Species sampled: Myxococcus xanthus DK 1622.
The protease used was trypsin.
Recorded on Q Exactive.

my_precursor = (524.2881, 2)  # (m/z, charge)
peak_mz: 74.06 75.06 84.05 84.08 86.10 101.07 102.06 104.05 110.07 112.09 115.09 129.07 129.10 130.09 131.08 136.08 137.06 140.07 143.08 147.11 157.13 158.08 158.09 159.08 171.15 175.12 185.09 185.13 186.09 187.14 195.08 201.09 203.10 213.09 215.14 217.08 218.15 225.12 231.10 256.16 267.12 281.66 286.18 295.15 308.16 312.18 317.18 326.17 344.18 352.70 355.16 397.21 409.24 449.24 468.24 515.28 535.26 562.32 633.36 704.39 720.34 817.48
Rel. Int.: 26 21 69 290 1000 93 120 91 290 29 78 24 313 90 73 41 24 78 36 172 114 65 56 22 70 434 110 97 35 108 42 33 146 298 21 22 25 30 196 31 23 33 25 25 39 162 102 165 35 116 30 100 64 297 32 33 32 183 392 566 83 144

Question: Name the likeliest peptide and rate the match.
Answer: ETIAAIHHR
Probability correct: 0.99

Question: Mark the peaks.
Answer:
175.12: y1
312.18: y2
449.24: y3
562.32: y4
281.66: y4++
633.36: y5
317.18: y5++
704.39: y6
352.70: y6++
817.48: y7
409.24: y7++
231.10: b2
344.18: b3
158.09: y1-NH3
295.15: y2-NH3
213.09: b2-H2O
326.17: b3-H2O
397.21: b4-H2O
468.24: b5-H2O
102.06: a1
203.10: a2
515.28: precursor-H2O++
115.09: internal AA-CO
143.08: internal AA
157.13: internal IA-CO
185.13: internal IA
187.14: internal TI-CO
215.14: internal TI
256.16: internal IAA
286.18: internal TIA
74.06: imm(T)
84.05: imm(E-H2O)
86.10: imm(L/I)
110.07: imm(H)
112.09: imm(R-NH3)

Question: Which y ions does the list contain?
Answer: y1, y2, y3, y4, y5, y6 and y7.

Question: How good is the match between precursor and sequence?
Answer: m/z (calc) = 524.2883; error = -0.5 ppm.